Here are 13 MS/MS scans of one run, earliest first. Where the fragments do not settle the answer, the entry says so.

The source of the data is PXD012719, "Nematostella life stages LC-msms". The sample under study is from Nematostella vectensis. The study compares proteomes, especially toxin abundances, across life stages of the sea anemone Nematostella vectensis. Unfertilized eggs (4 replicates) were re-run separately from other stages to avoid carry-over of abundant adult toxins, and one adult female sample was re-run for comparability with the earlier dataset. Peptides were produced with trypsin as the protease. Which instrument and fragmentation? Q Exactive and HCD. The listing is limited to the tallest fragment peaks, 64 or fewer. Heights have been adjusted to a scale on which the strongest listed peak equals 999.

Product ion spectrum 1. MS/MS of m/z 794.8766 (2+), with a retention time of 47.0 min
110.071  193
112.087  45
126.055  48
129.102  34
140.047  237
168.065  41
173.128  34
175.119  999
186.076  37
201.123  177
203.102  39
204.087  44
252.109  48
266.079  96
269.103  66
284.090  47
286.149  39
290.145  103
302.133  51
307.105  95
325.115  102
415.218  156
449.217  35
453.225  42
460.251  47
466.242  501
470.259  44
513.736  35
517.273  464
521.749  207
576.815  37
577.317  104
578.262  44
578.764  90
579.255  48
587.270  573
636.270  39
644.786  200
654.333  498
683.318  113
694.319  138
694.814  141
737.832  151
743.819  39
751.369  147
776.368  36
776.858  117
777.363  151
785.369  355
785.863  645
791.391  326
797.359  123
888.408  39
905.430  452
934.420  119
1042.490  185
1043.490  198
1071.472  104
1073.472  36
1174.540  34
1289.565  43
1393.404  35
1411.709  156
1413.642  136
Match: LSVDMHNHHGAVDR picked at isotope +1 (confident, 99%)
Modifications: none
Bond coverage: 12 of 13
Residues the ladder does not order: A11-V12
Labelled peaks:
mz,ion
175.119,y1
290.145,y2
460.251,y4
517.273,y5
654.333,y6
791.391,y7
905.430,y8
453.225,y8++
1042.490,y9
521.749,y9++
587.270,y10++
644.786,y11++
694.319,y12++
737.832,y13++
201.123,b2
415.218,b4
683.318,b6
797.359,b7
934.420,b8
1071.472,b9
1413.642,b13
888.408,y8-NH3
578.262,y10-H2O++
578.764,y10-NH3++
636.270,y11-NH3++
173.128,a2
1043.490,a9
785.369,precursor-H2O++
785.863,precursor-NH3++
252.109,HN internal
302.133,SVD internal
110.071,H immonium
112.087,R-NH3 immonium
694.814,y12++ 13C

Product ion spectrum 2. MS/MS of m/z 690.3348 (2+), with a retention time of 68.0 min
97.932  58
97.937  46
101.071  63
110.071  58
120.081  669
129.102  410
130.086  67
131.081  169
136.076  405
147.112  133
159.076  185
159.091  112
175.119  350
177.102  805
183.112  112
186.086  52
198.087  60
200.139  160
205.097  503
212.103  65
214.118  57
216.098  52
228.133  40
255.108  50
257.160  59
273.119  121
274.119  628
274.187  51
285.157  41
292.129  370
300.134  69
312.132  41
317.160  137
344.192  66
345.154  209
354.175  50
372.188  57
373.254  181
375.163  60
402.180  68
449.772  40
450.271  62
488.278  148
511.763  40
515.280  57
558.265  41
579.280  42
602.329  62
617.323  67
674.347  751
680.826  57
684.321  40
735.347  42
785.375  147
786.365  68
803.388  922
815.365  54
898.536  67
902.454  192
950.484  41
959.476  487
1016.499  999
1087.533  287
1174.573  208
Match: GFSAGGVEGEDVVR picked at isotope +1 (confident, 99%)
Modifications: none
Bond coverage: 12 of 13
Residues the ladder does not order: G1-F2
Labelled peaks:
mz,ion
175.119,y1
274.187,y2
373.254,y3
488.278,y4
617.323,y5
674.347,y6
803.388,y7
902.454,y8
959.476,y9
1016.499,y10
1087.533,y11
1174.573,y12
205.097,b2
292.129,b3
257.160,y2-NH3
785.375,y7-H2O
786.365,y7-NH3
579.280,y12-NH3++
274.119,b3-H2O
345.154,b4-H2O
402.180,b5-H2O
558.265,b7-H2O
177.102,a2
680.826,precursor-H2O++
131.081,SA-CO internal
159.076,SA internal
186.086,AGG internal
198.087,SAG-H2O internal
214.118,GGV internal
216.098,SAG internal
273.119,SAGG internal
285.157,AGGV internal
120.081,F immonium

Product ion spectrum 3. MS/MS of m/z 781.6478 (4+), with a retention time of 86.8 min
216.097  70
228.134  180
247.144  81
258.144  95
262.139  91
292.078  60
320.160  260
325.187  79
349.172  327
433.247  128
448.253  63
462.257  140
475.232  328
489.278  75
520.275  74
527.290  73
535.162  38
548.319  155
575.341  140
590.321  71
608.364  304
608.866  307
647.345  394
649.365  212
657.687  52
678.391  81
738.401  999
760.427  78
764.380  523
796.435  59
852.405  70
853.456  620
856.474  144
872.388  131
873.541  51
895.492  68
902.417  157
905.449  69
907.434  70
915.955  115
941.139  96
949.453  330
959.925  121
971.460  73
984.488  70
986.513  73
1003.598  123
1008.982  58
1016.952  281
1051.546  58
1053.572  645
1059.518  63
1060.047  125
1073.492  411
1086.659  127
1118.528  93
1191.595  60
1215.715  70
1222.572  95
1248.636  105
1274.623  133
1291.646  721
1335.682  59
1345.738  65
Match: AVMC[+57.0215]NELGKPLVVEDKFSTENLGTSQVR picked at isotope +2 (probable, 85%)
Modifications: carbamidomethylation on C4
Bond coverage: 9 of 27
Residues the ladder does not order: A1-V2, M3-V12, V13-F17, S18-T19, E20-N21, Q26-R28
Labelled peaks:
mz,ion
489.278,y4
590.321,y5
647.345,y6
760.427,y7
1191.595,y11
905.449,y16++
984.488,y26+++
1060.047,b19++
907.434,b25+++
856.474,y8-H2O
1051.546,y19-NH3++

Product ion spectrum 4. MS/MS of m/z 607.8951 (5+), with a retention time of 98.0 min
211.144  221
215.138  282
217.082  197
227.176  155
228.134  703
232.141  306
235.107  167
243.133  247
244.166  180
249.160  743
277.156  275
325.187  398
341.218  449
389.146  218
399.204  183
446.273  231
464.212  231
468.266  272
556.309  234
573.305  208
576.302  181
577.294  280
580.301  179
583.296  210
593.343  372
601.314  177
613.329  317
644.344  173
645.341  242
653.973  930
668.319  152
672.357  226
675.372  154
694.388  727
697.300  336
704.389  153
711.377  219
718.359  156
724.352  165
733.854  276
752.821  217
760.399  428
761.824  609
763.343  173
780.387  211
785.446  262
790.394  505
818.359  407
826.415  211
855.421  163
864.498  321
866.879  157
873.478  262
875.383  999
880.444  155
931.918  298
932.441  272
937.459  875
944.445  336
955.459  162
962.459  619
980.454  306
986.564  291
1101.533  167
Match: KLMSANTSEIPINIEC[+57.0215]FMEDKDVHGR picked at isotope +1 (confident, 99%)
Modifications: carbamidomethylation on C16
Bond coverage: 15 of 25
Residues the ladder does not order: K1-N6, T7-S8, C16-M18, V23-H24, G25-R26
Labelled peaks:
mz,ion
232.141,y2
468.266,y4
583.296,y5
711.377,y6
826.415,y7
955.459,y8
697.300,y11++
761.824,y12++
818.359,y13++
875.383,y14++
931.918,y15++
980.454,y16++
653.973,y16+++
1101.533,y18++
645.341,b6
962.459,b9
937.459,y8-H2O
752.821,y12-H2O++
866.879,y14-NH3++
944.445,b9-H2O
325.187,PIN internal
341.218,INI internal

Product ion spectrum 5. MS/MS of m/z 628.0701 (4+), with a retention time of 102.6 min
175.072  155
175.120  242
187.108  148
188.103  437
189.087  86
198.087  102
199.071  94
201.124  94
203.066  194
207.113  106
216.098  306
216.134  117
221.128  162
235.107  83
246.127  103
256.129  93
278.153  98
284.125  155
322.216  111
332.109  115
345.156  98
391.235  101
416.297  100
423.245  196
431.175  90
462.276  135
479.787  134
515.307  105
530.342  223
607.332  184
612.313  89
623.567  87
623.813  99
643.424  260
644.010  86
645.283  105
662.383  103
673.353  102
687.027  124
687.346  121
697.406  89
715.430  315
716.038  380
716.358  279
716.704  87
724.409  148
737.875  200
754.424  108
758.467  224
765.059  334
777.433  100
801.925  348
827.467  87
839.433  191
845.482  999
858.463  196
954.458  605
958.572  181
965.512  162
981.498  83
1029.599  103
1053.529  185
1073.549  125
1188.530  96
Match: NTFSEDVLKENSDAISDLNKLR picked at isotope +1 (confident, 99%)
Modifications: none
Bond coverage: 15 of 21
Residues the ladder does not order: N1-T2, D6-V7, N11-D13, S16-D17, K20-L21
Labelled peaks:
mz,ion
175.120,y1
416.297,y3
530.342,y4
643.424,y5
322.216,y5++
845.482,y7
423.245,y7++
958.572,y8
479.787,y8++
1029.599,y9
515.307,y9++
673.353,y12++
737.875,y13++
801.925,y14++
858.463,y15++
965.512,y17++
644.010,y17+++
687.027,y18+++
1073.549,y19++
716.038,y19+++
765.059,y20+++
216.098,b2
827.467,y7-H2O
607.332,y11-H2O++
198.087,b2-H2O
199.071,b2-NH3
345.156,b3-H2O
188.103,a2
623.567,precursor-NH3++++
175.072,SD-CO internal
201.124,IS internal
203.066,SD internal
207.113,FS-CO internal
235.107,FS internal
332.109,SED internal
431.175,SEDV internal
623.813,precursor-NH3++++ 13C

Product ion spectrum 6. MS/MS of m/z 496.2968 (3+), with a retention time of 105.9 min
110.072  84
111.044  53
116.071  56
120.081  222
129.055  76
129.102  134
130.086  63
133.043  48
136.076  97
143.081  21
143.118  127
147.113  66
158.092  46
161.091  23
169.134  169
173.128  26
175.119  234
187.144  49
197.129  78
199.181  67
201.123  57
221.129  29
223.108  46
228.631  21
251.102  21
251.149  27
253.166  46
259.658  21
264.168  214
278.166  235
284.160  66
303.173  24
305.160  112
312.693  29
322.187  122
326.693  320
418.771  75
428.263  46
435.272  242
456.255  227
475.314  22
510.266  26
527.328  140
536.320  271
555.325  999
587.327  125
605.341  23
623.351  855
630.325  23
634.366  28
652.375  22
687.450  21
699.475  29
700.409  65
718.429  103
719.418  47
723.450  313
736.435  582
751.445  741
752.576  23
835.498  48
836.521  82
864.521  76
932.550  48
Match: [+57.0215]-LREVPVLSTLFR (possible, 50%) or LRE[+57.0215]VPVLSTLFR (unlikely, 25%)
These differ only in where the modification sits.
Labelled peaks (best match):
mz,ion
175.119,y1
322.187,y2
435.272,y3
536.320,y4
623.351,y5
736.435,y6
835.498,y7
932.550,y8
456.255,b3
228.631,b3++
555.325,b4
278.166,b4++
652.375,b5
326.693,b5++
751.445,b6
864.521,b7
158.092,y1-NH3
305.160,y2-NH3
259.658,y4-H2O++
605.341,y5-H2O
303.173,y5-H2O++
718.429,y6-H2O
634.366,b5-H2O
143.118,a1
428.263,a3
527.328,a4
723.450,a6
169.134,VP-CO internal
173.128,LS-CO internal
197.129,VP internal
201.123,LS internal
120.081,F immonium

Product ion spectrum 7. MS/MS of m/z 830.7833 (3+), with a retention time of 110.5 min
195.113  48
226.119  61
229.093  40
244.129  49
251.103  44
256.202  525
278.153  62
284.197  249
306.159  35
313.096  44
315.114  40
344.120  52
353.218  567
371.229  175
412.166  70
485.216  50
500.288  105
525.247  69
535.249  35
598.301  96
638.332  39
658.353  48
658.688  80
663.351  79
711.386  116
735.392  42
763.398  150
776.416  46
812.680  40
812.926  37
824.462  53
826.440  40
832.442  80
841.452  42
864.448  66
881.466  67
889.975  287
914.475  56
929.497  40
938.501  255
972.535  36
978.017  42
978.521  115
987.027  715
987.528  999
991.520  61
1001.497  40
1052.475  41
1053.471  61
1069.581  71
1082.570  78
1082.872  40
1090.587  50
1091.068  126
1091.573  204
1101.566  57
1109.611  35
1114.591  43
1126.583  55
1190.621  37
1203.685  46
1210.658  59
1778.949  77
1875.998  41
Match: [+57.0215]-ILSFPPPPSNGLVLHTPENLYK (likely, 70%)
Labelled peaks:
mz,ion
763.398,y6
864.448,y7
1001.497,y8
1114.591,y9
841.452,y15++
1778.949,y16
889.975,y16++
1875.998,y17
938.501,y17++
987.027,y18++
284.197,b2
371.229,b3
832.442,y15-H2O++
881.466,y16-NH3++
929.497,y17-H2O++
978.017,y18-H2O++
978.521,y18-NH3++
353.218,b3-H2O
500.288,b4-H2O
1082.570,b20-NH3++
256.202,a2
195.113,PP internal
987.528,y18++ 13C

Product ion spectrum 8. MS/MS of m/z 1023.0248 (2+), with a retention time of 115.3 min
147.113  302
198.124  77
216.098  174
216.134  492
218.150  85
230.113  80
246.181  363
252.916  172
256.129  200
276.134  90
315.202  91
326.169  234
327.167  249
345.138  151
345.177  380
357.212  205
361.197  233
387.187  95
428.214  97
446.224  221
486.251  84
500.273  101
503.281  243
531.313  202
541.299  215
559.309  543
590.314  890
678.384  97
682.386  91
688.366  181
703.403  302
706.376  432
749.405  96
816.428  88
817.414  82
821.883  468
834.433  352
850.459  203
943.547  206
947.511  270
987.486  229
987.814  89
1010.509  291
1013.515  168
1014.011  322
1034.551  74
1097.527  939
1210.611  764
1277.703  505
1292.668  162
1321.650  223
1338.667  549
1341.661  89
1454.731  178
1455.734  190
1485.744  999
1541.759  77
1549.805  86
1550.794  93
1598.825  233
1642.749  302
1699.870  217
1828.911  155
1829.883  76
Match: SKETLFQLSC[+57.0215]FISQEVK picked at isotope +1 (confident, 99%)
Modifications: carbamidomethylation on C10
Bond coverage: 14 of 16
Residues the ladder does not order: S1-K2, Q14-E15
Labelled peaks:
mz,ion
147.113,y1
246.181,y2
503.281,y4
590.314,y5
703.403,y6
850.459,y7
1097.527,y9
1210.611,y10
1338.667,y11
1485.744,y12
1598.825,y13
1699.870,y14
1828.911,y15
216.134,b2
345.177,b3
446.224,b4
559.309,b5
706.376,b6
834.433,b7
947.511,b8
1034.551,b9
1341.661,b11
1454.731,b12
1541.759,b13
357.212,y3-H2O
486.251,y4-NH3
1321.650,y11-NH3
198.124,b2-H2O
327.167,b3-H2O
428.214,b4-H2O
541.299,b5-H2O
688.366,b6-H2O
816.428,b7-H2O
817.414,b7-NH3
531.313,a5
678.384,a6
1013.515,precursor-H2O++
1014.011,precursor-NH3++
216.098,SQ internal
276.134,FQ internal
345.138,SQE internal
1455.734,b12 13C

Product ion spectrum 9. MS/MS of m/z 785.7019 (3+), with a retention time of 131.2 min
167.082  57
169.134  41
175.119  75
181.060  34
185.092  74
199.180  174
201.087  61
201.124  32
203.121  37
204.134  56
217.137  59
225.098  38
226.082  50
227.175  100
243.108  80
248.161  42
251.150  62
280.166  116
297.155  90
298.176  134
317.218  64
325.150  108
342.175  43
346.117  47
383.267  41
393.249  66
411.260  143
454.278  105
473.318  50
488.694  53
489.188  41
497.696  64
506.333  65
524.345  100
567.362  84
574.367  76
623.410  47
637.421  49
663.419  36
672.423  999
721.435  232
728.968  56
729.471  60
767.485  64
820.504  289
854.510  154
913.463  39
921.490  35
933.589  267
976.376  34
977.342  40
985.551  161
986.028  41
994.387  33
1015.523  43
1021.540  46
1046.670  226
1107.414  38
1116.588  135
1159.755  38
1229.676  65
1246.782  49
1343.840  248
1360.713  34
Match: QNVFC[+57.0215]ANC[+57.0215]MLMMSSILHLGK picked at isotope +1 (confident, 99%)
Modifications: carbamidomethylation on C5 and carbamidomethylation on C8
Bond coverage: 12 of 19
Residues the ladder does not order: Q1-N2, F4-C8, S14-I15, G19-K20
Labelled peaks:
mz,ion
204.134,y2
317.218,y3
454.278,y4
567.362,y5
767.485,y7
854.510,y8
985.551,y9
1116.588,y10
1229.676,y11
1360.713,y12
243.108,b2
342.175,b3
994.387,b8
663.419,y6-NH3
225.098,b2-H2O
226.082,b2-NH3
325.150,b3-NH3
976.376,b8-H2O
1107.414,b9-H2O
346.117,C[+57.0215]AN internal

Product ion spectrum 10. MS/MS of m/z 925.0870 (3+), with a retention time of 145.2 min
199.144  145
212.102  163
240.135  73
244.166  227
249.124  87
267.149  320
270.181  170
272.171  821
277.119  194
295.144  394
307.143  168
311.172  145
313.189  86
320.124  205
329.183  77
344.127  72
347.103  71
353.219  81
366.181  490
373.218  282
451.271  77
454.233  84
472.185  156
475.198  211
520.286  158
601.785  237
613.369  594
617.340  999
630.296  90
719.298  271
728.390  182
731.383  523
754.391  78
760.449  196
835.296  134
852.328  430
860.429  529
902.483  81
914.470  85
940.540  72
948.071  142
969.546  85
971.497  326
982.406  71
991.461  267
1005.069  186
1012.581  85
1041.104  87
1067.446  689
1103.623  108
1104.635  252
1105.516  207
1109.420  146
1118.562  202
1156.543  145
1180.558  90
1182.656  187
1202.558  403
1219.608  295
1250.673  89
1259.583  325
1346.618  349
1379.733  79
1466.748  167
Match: FFAIQFFGEC[+57.0215]YSGP[+15.9949]NMENPFTPR picked at isotope +1 (likely, 75%) or FFAIQFFGEC[+57.0215]YSGPNM[+15.9949]ENPFTPR picked at isotope +1 (unlikely, 15%)
These differ only in where the modification sits.
Labelled peaks (best match):
mz,ion
272.171,y2
373.218,y3
520.286,y4
617.340,y5
731.383,y6
860.429,y7
991.461,y8
1105.516,y9
295.144,b2
366.181,b3
754.391,b6
267.149,a2
313.189,AIQ internal
347.103,GEC[+57.0215] internal
472.185,MENP internal

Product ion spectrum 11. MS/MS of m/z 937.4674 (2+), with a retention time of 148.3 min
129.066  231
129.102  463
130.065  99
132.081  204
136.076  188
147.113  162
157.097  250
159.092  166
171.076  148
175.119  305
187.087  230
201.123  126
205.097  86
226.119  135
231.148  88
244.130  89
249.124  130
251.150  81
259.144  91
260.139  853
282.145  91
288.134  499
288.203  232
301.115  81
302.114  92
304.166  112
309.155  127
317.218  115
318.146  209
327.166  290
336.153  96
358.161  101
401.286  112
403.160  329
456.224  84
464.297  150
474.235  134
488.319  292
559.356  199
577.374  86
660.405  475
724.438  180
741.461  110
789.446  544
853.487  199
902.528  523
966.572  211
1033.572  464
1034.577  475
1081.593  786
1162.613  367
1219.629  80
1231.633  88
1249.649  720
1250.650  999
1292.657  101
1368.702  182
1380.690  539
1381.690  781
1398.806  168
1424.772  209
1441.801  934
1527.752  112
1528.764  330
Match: GVSTFMSEMLETASILR picked at isotope +2 (confident, 99%)
Modifications: none
Bond coverage: 15 of 16
Residues the ladder does not order: G1-V2
Labelled peaks:
mz,ion
175.119,y1
288.203,y2
401.286,y3
488.319,y4
559.356,y5
660.405,y6
789.446,y7
902.528,y8
1033.572,y9
1162.613,y10
1249.649,y11
1380.690,y12
1527.752,y13
157.097,b2
244.130,b3
1231.633,y11-H2O
226.119,b3-H2O
327.166,b4-H2O
474.235,b5-H2O
129.102,a2
318.146,STF-H2O internal
336.153,STF internal
1034.577,y9 13C
1250.650,y11 13C
1381.690,y12 13C
1528.764,y13 13C

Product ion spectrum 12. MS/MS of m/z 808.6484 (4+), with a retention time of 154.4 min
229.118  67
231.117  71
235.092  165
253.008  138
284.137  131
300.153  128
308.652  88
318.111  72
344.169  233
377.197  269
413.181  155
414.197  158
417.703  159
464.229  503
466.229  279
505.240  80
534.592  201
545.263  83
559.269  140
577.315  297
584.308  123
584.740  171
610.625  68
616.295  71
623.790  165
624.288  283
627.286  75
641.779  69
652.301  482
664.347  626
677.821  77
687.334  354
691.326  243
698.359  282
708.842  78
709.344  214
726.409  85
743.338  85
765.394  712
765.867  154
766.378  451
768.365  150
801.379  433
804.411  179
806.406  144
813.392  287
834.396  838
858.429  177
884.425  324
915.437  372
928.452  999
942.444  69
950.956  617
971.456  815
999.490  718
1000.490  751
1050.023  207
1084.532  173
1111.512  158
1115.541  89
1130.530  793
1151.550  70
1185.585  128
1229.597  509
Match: GHAAHAAAFPWEGINALDAVVMAYTSISAMR picked at isotope +3 (confident, 99%)
Modifications: none
Bond coverage: 22 of 30
Residues the ladder does not order: G1-A6, L17-D18, A29-R31
Labelled peaks:
mz,ion
377.197,y3
464.229,y4
577.315,y5
664.347,y6
765.394,y7
928.452,y8
999.490,y9
1130.530,y10
1229.597,y11
545.263,b6
616.295,b7
308.652,b7++
687.334,b8
344.169,b8++
834.396,b9
417.703,b9++
466.229,b10++
559.269,b11++
623.790,b12++
652.301,b13++
708.842,b14++
765.867,b15++
801.379,b16++
534.592,b16+++
915.437,b18++
610.625,b18+++
950.956,b19++
1000.490,b20++
1050.023,b21++
1115.541,b22++
942.444,b19-NH3++
806.406,a9
229.118,LD internal
231.117,VM internal
284.137,PW internal
300.153,EGI internal
413.181,PWE internal
414.197,EGIN internal
624.288,b12++ 13C
709.344,b14++ 13C

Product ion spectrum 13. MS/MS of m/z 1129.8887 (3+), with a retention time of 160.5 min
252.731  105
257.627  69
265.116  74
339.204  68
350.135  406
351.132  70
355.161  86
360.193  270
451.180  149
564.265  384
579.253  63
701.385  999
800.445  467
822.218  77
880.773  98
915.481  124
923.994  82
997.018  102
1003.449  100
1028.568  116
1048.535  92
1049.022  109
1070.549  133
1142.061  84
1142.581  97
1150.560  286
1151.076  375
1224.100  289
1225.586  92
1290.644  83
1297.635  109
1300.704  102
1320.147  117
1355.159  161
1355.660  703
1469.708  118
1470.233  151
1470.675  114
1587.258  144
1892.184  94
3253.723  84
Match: ITYADIDFFC[+57.0215]FFNGFINSGKLDVPEQLSK picked at isotope +2 (probable, 90%)
Modifications: carbamidomethylation on C10
Bond coverage: 12 of 28
Residues the ladder does not order: I1-D5, F12-N17, S18-K20, P24-K29
Labelled peaks:
mz,ion
701.385,y6
800.445,y7
915.481,y8
1028.568,y9
1300.704,y12
997.018,y18++
1070.549,y19++
1150.560,y20++
1224.100,y21++
1297.635,y22++
1355.159,y23++
564.265,b5
1142.061,y20-NH3++
360.193,b3-H2O
265.116,TY internal
350.135,YAD internal
355.161,PEQ internal
451.180,TYAD internal
1355.660,y23++ 13C